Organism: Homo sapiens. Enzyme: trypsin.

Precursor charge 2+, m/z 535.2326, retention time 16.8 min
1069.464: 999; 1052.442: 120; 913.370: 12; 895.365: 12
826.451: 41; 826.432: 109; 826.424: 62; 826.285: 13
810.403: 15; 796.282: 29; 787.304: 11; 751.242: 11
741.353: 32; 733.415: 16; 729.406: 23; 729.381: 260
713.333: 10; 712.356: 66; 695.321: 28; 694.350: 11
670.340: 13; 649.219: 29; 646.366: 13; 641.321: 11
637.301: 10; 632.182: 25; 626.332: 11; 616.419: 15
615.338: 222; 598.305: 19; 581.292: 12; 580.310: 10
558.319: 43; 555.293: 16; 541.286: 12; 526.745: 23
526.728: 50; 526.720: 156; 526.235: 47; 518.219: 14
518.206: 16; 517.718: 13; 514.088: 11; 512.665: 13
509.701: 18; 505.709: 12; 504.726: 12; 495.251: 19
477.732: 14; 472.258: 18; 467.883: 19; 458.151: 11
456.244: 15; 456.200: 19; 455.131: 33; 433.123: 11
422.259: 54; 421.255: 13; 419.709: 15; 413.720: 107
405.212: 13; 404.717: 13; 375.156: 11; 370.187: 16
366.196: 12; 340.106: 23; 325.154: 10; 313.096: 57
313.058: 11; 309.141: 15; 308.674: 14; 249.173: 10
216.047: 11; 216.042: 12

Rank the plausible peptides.
Y(+79.97)PNGHFVR
Probability correct: 99%

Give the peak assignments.
421.255 (y_3), 558.319 (y_4), 615.338 (y_5), 729.381 (y_6), 826.432 (y_7), 413.720 (y_7++), 455.131 (b_3), 649.219 (b_5), 796.282 (b_6), 895.365 (b_7), 541.286 (y_4-NH3), 598.305 (y_5-NH3), 712.356 (y_6-NH3), 405.212 (y_7-NH3++), 632.182 (b_5-NH3), 216.042 (a_1), 313.096 (a_2), 526.235 (precursor-H2O++), 526.720 (precursor-NH3++), 1069.464 (precursor), 456.200 (NGHF internal)